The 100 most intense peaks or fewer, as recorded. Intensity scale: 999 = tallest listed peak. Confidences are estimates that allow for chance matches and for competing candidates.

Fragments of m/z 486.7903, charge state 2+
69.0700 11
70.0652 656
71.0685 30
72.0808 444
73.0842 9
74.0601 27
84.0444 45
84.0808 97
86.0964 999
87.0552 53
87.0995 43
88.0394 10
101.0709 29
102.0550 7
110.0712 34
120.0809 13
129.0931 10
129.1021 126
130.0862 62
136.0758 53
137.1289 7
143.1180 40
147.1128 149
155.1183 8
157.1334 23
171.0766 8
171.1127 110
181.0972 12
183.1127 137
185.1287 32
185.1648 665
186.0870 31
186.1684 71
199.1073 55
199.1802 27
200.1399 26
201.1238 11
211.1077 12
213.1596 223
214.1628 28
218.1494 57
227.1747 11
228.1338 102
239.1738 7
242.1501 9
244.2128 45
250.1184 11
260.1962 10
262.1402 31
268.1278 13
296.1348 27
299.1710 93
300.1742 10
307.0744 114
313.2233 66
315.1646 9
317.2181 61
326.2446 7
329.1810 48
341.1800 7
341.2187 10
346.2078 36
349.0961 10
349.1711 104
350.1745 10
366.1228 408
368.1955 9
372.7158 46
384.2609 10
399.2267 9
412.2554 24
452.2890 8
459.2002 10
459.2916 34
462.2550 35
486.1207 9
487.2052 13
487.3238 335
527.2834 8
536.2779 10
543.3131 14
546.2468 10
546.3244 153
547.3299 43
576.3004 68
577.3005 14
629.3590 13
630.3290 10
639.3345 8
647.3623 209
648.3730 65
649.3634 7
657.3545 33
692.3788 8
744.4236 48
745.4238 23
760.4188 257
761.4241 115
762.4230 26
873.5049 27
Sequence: VILANLSDK
Confidence: 99%
Not ruled out: none
PTMs: none
Calculated monoisotopic mass: 971.5651 Da
Precursor mass error: +0.9 ppm
Intensity explained: 56%
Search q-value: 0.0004
Observed mass: 971.566 Da
Residues whose order the peaks leave open: none
Explained peaks:
72.08	imm(V)
73.08	imm(V) M+1
84.08	imm(K-NH3)
86.10	imm(L/I)
87.06	imm(N)
87.10	imm(L/I) M+1
88.04	imm(D)
129.10	y1-H2O
130.09	y1-NH3
147.11	y1
157.13	internal LA-CO
183.11	internal LS-H2O
185.13	internal LA
185.16	a2
186.09	internal AN
186.17	a2 M+1
199.18	internal IL-CO
200.14	internal NL-CO
201.12	internal LS
213.16	b2
214.16	b2 M+1
227.17	internal IL
228.13	internal NL
262.14	y2
299.17	internal LAN
300.17	internal LAN M+1
315.16	y6-H2O++
326.24	b3
349.17	y3
350.17	y3 M+1
412.26	internal ILAN
462.26	y4
576.30	y5
577.30	y5 M+1
760.42	y7
761.42	y7 M+1
762.42	y7 M+2
873.50	y8

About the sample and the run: Conditions of this sample: organism: Helicobacter pylori. The protease used was trypsin.